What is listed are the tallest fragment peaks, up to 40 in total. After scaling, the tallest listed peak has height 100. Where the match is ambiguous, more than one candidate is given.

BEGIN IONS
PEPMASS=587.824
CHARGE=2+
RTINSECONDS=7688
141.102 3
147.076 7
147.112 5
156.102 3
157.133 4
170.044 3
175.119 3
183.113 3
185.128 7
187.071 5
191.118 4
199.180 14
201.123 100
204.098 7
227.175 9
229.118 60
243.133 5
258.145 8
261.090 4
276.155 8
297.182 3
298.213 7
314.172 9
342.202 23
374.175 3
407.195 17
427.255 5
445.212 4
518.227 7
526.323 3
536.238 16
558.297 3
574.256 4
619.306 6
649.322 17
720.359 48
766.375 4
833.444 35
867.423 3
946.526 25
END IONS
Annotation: y1 +K 147.11, y2 +E 276.16, y3 +M 407.20, y4 +E 536.24, y5 +I 649.32, y6 +A 720.36, y7 +L 833.44, y8 +L 946.53, b2 +DI 229.12, b3 +L 342.20, b5 +LA 526.32, y2-H2O 258.15, y4-H2O 518.23, a2 201.12, internal LA-CO 157.13, internal LA 185.13, internal IL-CO 199.18, internal IL 227.18, internal IE 243.13, internal EM 261.09, internal LLA 298.21, internal AIE 314.17, internal IEM 374.18, internal LAIE 427.26, internal AIEM 445.21
Ranked matches:
* DILLAIEMEK | secure, 99%
Mods: none; Molecular formula: C52H91N11O17S; Calculated monoisotopic mass: 1173.6315 Da; Intensity explained: 87%; Bond coverage: 8 of 9; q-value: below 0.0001; Observed mass: 1173.633 Da; Order taken from the database: D1-I2

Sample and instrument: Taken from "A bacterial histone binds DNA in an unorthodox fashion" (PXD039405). Experimental condition: organism: Bdellovibrio bacteriovorus; material: cells; extract: whole cell extract; method: Q Exactive, HCD, 120 min gradient. Digested with trypsin. Fragmentation was carried out by HCD.